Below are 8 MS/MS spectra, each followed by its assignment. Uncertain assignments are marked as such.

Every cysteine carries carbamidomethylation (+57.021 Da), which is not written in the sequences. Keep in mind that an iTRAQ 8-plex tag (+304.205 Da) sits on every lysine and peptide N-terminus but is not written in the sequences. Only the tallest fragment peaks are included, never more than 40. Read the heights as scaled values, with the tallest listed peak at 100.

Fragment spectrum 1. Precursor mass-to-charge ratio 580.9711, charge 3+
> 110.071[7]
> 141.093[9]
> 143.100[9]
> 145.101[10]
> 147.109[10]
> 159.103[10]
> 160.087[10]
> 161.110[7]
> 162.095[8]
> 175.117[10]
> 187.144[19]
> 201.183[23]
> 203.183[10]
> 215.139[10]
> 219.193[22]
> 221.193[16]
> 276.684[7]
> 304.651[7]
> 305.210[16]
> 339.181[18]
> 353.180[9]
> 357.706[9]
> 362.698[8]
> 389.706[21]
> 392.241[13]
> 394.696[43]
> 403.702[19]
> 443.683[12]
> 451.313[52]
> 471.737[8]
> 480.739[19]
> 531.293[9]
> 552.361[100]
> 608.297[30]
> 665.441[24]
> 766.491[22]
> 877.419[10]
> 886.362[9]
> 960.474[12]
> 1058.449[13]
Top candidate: SM(+15.99)S(+79.97)PTATLTK
Assignment confidence: very high, 98%
Chemical formula: C57[13C]14H126N17[15N]2O26PS
Mass error: -4.3 ppm
Explained intensity: 46%
Backbone bonds with an ion: 5 of 9
Measured neutral mass: 1739.891 Da
Annotation:
> 110.071[7] = unassigned
> 141.093[9] = unassigned
> 143.100[9] = unassigned
> 145.101[10] = unassigned
> 147.109[10] = unassigned
> 159.103[10] = unassigned
> 160.087[10] = unassigned
> 161.110[7] = unassigned
> 162.095[8] = unassigned
> 175.117[10] = unassigned
> 187.144[19] = internal-TL-CO
> 201.183[23] = unassigned
> 203.183[10] = unassigned
> 215.139[10] = internal-TL
> 219.193[22] = unassigned
> 221.193[16] = unassigned
> 276.684[7] = y2(2+)
> 304.651[7] = unassigned
> 305.210[16] = intact tag
> 339.181[18] = unassigned
> 353.180[9] = unassigned
> 357.706[9] = unassigned
> 362.698[8] = unassigned
> 389.706[21] = unassigned
> 392.241[13] = b1
> 394.696[43] = unassigned
> 403.702[19] = unassigned
> 443.683[12] = unassigned
> 451.313[52] = y1
> 471.737[8] = unassigned
> 480.739[19] = unassigned
> 531.293[9] = unassigned
> 552.361[100] = y2
> 608.297[30] = b3-H3PO4
> 665.441[24] = y3
> 766.491[22] = y4
> 877.419[10] = unassigned
> 886.362[9] = b5-H2O
> 960.474[12] = unassigned
> 1058.449[13] = b7-H2O

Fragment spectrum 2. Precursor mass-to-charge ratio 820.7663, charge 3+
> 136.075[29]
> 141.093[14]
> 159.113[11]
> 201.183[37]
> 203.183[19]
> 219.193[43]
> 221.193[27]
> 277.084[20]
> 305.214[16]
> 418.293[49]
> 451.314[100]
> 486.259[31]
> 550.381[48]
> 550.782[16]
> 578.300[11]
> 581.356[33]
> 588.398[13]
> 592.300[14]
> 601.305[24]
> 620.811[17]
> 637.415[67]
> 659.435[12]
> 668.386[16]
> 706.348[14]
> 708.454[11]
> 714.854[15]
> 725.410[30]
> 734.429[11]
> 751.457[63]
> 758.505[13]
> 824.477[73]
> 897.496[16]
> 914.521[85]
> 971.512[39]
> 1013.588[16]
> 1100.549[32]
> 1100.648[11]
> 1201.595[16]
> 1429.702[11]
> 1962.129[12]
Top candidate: IYSGVM(+15.99)ETGTSVYNSVK via the M+1 peak
Assignment confidence: very high, 99%
Chemical formula: C94[13C]14H175N25[15N]2O35S
Explained intensity: 67%
Backbone bonds with an ion: 14 of 16
Measured neutral mass: 2459.277 Da (M+1 peak)
Annotation:
> 136.075[29] = imm(Y)
> 141.093[14] = unassigned
> 159.113[11] = unassigned
> 201.183[37] = unassigned
> 203.183[19] = unassigned
> 219.193[43] = unassigned
> 221.193[27] = unassigned
> 277.084[20] = internal-M(+15.99)E
> 305.214[16] = intact tag
> 418.293[49] = b1
> 451.314[100] = y1
> 486.259[31] = unassigned
> 550.381[48] = y2
> 550.782[16] = unassigned
> 578.300[11] = unassigned
> 581.356[33] = b2
> 588.398[13] = unassigned
> 592.300[14] = unassigned
> 601.305[24] = unassigned
> 620.811[17] = unassigned
> 637.415[67] = y3
> 659.435[12] = unassigned
> 668.386[16] = b3
> 706.348[14] = unassigned
> 708.454[11] = unassigned
> 714.854[15] = unassigned
> 725.410[30] = b4
> 734.429[11] = y4-NH3
> 751.457[63] = y4
> 758.505[13] = unassigned
> 824.477[73] = b5
> 897.496[16] = y5-NH3
> 914.521[85] = y5
> 971.512[39] = b6
> 1013.588[16] = y6
> 1100.549[32] = b7
> 1100.648[11] = unassigned
> 1201.595[16] = b8
> 1429.702[11] = unassigned
> 1962.129[12] = unassigned

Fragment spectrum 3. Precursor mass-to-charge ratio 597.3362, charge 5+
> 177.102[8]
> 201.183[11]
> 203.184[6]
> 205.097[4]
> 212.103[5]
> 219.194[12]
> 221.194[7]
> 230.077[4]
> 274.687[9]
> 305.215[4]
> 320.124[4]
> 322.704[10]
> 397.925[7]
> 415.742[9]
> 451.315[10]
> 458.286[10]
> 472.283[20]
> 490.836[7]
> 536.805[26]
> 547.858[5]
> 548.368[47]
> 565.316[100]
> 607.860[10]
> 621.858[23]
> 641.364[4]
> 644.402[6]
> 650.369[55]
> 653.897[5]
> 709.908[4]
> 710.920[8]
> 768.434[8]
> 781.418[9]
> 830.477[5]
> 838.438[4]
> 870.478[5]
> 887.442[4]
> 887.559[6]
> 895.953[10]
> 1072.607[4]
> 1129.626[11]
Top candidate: RAPSGGIEGLGFDNDPNKPK via the M+1 peak
Assignment confidence: very high, 99%
Chemical formula: C110[13C]21H213N36[15N]3O39
Explained intensity: 85%
Backbone bonds with an ion: 14 of 19
Measured neutral mass: 2981.645 Da (M+1 peak)
Annotation:
> 177.102[8] = internal-GF-CO
> 201.183[11] = unassigned
> 203.184[6] = unassigned
> 205.097[4] = internal-GF
> 212.103[5] = internal-PN
> 219.194[12] = unassigned
> 221.194[7] = unassigned
> 230.077[4] = internal-DN
> 274.687[9] = y2(2+)
> 305.215[4] = intact tag
> 320.124[4] = internal-GFD
> 322.704[10] = unassigned
> 397.925[7] = y5(3+)
> 415.742[9] = b6(2+)
> 451.315[10] = y1
> 458.286[10] = unassigned
> 472.283[20] = b7(2+)
> 490.836[7] = y3(2+)
> 536.805[26] = b8(2+)
> 547.858[5] = y4(2+)
> 548.368[47] = y2
> 565.316[100] = b9(2+)
> 607.860[10] = unassigned
> 621.858[23] = b10(2+)
> 641.364[4] = b11-H2O(2+)
> 644.402[6] = internal-PNK
> 650.369[55] = b11(2+)
> 653.897[5] = y6(2+)
> 709.908[4] = unassigned
> 710.920[8] = y7(2+)
> 768.434[8] = y8(2+)
> 781.418[9] = b13(2+)
> 830.477[5] = b6
> 838.438[4] = b14(2+)
> 870.478[5] = y10(2+)
> 887.442[4] = b15-NH3(2+)
> 887.559[6] = unassigned
> 895.953[10] = b15(2+)
> 1072.607[4] = b8
> 1129.626[11] = b9

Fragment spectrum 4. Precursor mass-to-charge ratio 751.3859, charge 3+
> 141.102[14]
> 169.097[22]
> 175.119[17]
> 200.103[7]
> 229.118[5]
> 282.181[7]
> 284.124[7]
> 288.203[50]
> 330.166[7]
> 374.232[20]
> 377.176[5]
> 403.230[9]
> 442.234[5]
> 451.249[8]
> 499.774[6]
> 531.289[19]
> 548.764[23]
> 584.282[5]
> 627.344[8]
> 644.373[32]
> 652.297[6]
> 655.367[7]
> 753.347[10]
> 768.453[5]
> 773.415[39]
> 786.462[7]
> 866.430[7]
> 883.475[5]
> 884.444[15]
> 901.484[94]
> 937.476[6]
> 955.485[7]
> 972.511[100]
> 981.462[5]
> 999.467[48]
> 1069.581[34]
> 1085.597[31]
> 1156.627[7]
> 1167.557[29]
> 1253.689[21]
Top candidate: S(+79.97)PTTLDPAIAQELQDLR
Assignment confidence: very high, 98%
Chemical formula: C87[13C]7H159N25[15N]O35P
Mass error: -2.0 ppm
Explained intensity: 76%
Backbone bonds with an ion: 11 of 16
Measured neutral mass: 2251.136 Da
Annotation:
> 141.102[14] = internal-PA-CO
> 169.097[22] = internal-PA
> 175.119[17] = y1
> 200.103[7] = internal-AQ
> 229.118[5] = internal-LD
> 282.181[7] = internal-PAI
> 284.124[7] = internal-DPA
> 288.203[50] = y2
> 330.166[7] = internal-TLD
> 374.232[20] = unassigned
> 377.176[5] = unassigned
> 403.230[9] = y3
> 442.234[5] = y7-H2O(2+)
> 451.249[8] = unassigned
> 499.774[6] = unassigned
> 531.289[19] = y4
> 548.764[23] = unassigned
> 584.282[5] = unassigned
> 627.344[8] = y11(2+)
> 644.373[32] = y5
> 652.297[6] = b3-H2O
> 655.367[7] = unassigned
> 753.347[10] = b4-H2O
> 768.453[5] = unassigned
> 773.415[39] = y6
> 786.462[7] = b5-H3PO4
> 866.430[7] = b5-H2O
> 883.475[5] = unassigned
> 884.444[15] = b5
> 901.484[94] = unassigned
> 937.476[6] = unassigned
> 955.485[7] = y8-NH3
> 972.511[100] = y8
> 981.462[5] = b6-H2O
> 999.467[48] = b6
> 1069.581[34] = b8-H3PO4
> 1085.597[31] = y9
> 1156.627[7] = y10
> 1167.557[29] = b8
> 1253.689[21] = y11

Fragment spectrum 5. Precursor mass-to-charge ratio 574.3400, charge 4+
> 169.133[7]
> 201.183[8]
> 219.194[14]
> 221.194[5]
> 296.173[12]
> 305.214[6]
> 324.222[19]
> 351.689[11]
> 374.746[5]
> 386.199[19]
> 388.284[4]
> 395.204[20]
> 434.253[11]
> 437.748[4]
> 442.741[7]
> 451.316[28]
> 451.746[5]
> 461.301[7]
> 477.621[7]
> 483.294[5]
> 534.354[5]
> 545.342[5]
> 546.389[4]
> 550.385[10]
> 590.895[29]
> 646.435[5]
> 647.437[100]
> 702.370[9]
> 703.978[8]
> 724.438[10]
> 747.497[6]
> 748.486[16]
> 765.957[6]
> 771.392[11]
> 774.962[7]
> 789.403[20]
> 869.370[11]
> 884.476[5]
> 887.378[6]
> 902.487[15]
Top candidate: EAS(+79.97)QSLLKTPVK via the M+1 peak
Assignment confidence: very high, 98%
Chemical formula: C78[13C]21H174N24[15N]3O31P
Explained intensity: 66%
Backbone bonds with an ion: 8 of 11
Measured neutral mass: 2293.331 Da (M+1 peak)
Annotation:
> 169.133[7] = unassigned
> 201.183[8] = unassigned
> 219.194[14] = unassigned
> 221.194[5] = unassigned
> 296.173[12] = unassigned
> 305.214[6] = intact tag
> 324.222[19] = y3(2+)
> 351.689[11] = unassigned
> 374.746[5] = y4(2+)
> 386.199[19] = unassigned
> 388.284[4] = unassigned
> 395.204[20] = unassigned
> 434.253[11] = b1
> 437.748[4] = unassigned
> 442.741[7] = unassigned
> 451.316[28] = y1
> 451.746[5] = unassigned
> 461.301[7] = unassigned
> 477.621[7] = unassigned
> 483.294[5] = unassigned
> 534.354[5] = internal-KT
> 545.342[5] = unassigned
> 546.389[4] = internal-LK
> 550.385[10] = y2
> 590.895[29] = y5(2+)
> 646.435[5] = unassigned
> 647.437[100] = y3
> 702.370[9] = b4-H3PO4
> 703.978[8] = y7(2+)
> 724.438[10] = b8-H3PO4(2+)
> 747.497[6] = y8(2+)
> 748.486[16] = y4
> 765.957[6] = unassigned
> 771.392[11] = unassigned
> 774.962[7] = b9-H3PO4(2+)
> 789.403[20] = b5-H3PO4
> 869.370[11] = b5-H2O
> 884.476[5] = unassigned
> 887.378[6] = b5
> 902.487[15] = b6-H3PO4

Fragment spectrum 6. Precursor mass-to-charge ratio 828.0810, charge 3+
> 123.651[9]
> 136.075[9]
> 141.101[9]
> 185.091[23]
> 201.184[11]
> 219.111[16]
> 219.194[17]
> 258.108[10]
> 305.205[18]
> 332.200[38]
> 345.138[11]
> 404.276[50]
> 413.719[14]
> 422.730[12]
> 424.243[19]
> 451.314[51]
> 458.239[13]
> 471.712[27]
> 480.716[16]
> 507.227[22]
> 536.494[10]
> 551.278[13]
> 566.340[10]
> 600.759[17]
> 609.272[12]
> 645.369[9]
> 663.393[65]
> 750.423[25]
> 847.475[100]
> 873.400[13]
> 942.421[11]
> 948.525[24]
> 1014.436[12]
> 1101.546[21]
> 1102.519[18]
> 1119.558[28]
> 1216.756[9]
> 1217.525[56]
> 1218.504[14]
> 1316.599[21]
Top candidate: VSS(+79.97)TNSAADVFATPSPDK
Assignment confidence: low, 60%
Not ruled out: VS(+79.97)STNSAADVFATPSPDK - very low, 20%; VSST(+79.97)NSAADVFATPSPDK - very low, 15%
Measured neutral mass: 2481.221 Da
Annotation (first sequence):
> 123.651[9] = unassigned
> 136.075[9] = unassigned
> 141.101[9] = unassigned
> 185.091[23] = internal-PS
> 201.184[11] = unassigned
> 219.111[16] = internal-FA
> 219.194[17] = unassigned
> 258.108[10] = internal-AAD
> 305.205[18] = unassigned
> 332.200[38] = y3(2+)
> 345.138[11] = internal-SAAD
> 404.276[50] = b1
> 413.719[14] = unassigned
> 422.730[12] = unassigned
> 424.243[19] = y5(2+)
> 451.314[51] = y1
> 458.239[13] = unassigned
> 471.712[27] = unassigned
> 480.716[16] = unassigned
> 507.227[22] = unassigned
> 536.494[10] = unassigned
> 551.278[13] = unassigned
> 566.340[10] = y2
> 600.759[17] = unassigned
> 609.272[12] = unassigned
> 645.369[9] = unassigned
> 663.393[65] = y3
> 750.423[25] = y4
> 847.475[100] = y5
> 873.400[13] = b5
> 942.421[11] = b6-H2O
> 948.525[24] = y6
> 1014.436[12] = b7-NH3
> 1101.546[21] = unassigned
> 1102.519[18] = unassigned
> 1119.558[28] = b9-H3PO4
> 1216.756[9] = unassigned
> 1217.525[56] = b9
> 1218.504[14] = unassigned
> 1316.599[21] = b10

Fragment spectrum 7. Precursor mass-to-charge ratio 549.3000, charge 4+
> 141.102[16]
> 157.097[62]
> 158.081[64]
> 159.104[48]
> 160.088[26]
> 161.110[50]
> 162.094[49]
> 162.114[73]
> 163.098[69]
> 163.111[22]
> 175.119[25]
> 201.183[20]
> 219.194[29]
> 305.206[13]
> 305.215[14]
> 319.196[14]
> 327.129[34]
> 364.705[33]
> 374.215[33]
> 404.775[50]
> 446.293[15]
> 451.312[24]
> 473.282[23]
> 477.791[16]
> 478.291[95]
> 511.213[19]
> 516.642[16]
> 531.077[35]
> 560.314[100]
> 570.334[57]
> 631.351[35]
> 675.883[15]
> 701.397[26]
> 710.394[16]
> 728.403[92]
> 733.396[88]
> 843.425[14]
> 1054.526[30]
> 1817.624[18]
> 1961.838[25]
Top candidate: AKM(+15.99)PSPNDPASVAQR via the M+1 peak
Assignment confidence: very high, 98%
Chemical formula: C79[13C]14H157N27[15N]2O29S
Explained intensity: 51%
Backbone bonds with an ion: 10 of 14
Measured neutral mass: 2193.171 Da (M+1 peak)
Annotation:
> 141.102[16] = unassigned
> 157.097[62] = unassigned
> 158.081[64] = unassigned
> 159.104[48] = unassigned
> 160.088[26] = unassigned
> 161.110[50] = unassigned
> 162.094[49] = unassigned
> 162.114[73] = unassigned
> 163.098[69] = unassigned
> 163.111[22] = unassigned
> 175.119[25] = y1
> 201.183[20] = unassigned
> 219.194[29] = unassigned
> 305.206[13] = unassigned
> 305.215[14] = intact tag
> 319.196[14] = unassigned
> 327.129[34] = internal-PND
> 364.705[33] = y7(2+)
> 374.215[33] = y3
> 404.775[50] = b2(2+)
> 446.293[15] = unassigned
> 451.312[24] = unassigned
> 473.282[23] = y4
> 477.791[16] = unassigned
> 478.291[95] = b3(2+)
> 511.213[19] = internal-PSPND
> 516.642[16] = unassigned
> 531.077[35] = unassigned
> 560.314[100] = y5
> 570.334[57] = b5(2+)
> 631.351[35] = y6
> 675.883[15] = b7(2+)
> 701.397[26] = unassigned
> 710.394[16] = y7-H2O
> 728.403[92] = y7
> 733.396[88] = b8(2+)
> 843.425[14] = y8
> 1054.526[30] = y10
> 1817.624[18] = unassigned
> 1961.838[25] = unassigned

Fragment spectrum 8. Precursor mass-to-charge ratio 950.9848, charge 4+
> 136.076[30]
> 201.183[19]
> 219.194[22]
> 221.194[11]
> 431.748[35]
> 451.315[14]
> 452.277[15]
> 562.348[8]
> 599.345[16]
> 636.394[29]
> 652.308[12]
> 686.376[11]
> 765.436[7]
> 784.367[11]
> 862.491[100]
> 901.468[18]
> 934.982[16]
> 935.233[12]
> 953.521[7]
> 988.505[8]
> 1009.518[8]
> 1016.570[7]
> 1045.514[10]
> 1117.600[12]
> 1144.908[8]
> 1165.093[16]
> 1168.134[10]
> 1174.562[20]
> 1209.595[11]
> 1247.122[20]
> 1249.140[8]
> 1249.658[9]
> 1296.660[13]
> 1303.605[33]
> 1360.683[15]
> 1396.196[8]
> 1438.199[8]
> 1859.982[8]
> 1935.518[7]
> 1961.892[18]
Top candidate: FFSSQSGEEYTSLEKYVEAM(+15.99)PEGQK via the M+1 peak
Assignment confidence: very high, 99%
Chemical formula: C148[13C]21H259N38[15N]3O55S
Explained intensity: 67%
Backbone bonds with an ion: 16 of 24
Measured neutral mass: 3799.910 Da (M+1 peak)
Annotation:
> 136.076[30] = imm(Y)
> 201.183[19] = unassigned
> 219.194[22] = unassigned
> 221.194[11] = unassigned
> 431.748[35] = y5(2+)
> 451.315[14] = y1
> 452.277[15] = b1
> 562.348[8] = y2-NH3
> 599.345[16] = b2
> 636.394[29] = y3
> 652.308[12] = unassigned
> 686.376[11] = b3
> 765.436[7] = y4
> 784.367[11] = unassigned
> 862.491[100] = y5
> 901.468[18] = b5
> 934.982[16] = unassigned
> 935.233[12] = unassigned
> 953.521[7] = unassigned
> 988.505[8] = b6
> 1009.518[8] = y6
> 1016.570[7] = y7-CH4SO
> 1045.514[10] = b7
> 1117.600[12] = unassigned
> 1144.908[8] = unassigned
> 1165.093[16] = b15(2+)
> 1168.134[10] = unassigned
> 1174.562[20] = b8
> 1209.595[11] = y8
> 1247.122[20] = unassigned
> 1249.140[8] = y16(2+)
> 1249.658[9] = y16(2+) iso1
> 1296.660[13] = unassigned
> 1303.605[33] = b9
> 1360.683[15] = b18(2+)
> 1396.196[8] = b19(2+)
> 1438.199[8] = unassigned
> 1859.982[8] = unassigned
> 1935.518[7] = unassigned
> 1961.892[18] = unassigned

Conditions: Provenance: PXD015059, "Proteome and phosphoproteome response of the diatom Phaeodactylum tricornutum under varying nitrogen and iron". Sample species: Phaeodactylum tricornutum. Mass spectrometer: LTQ Orbitrap Velos.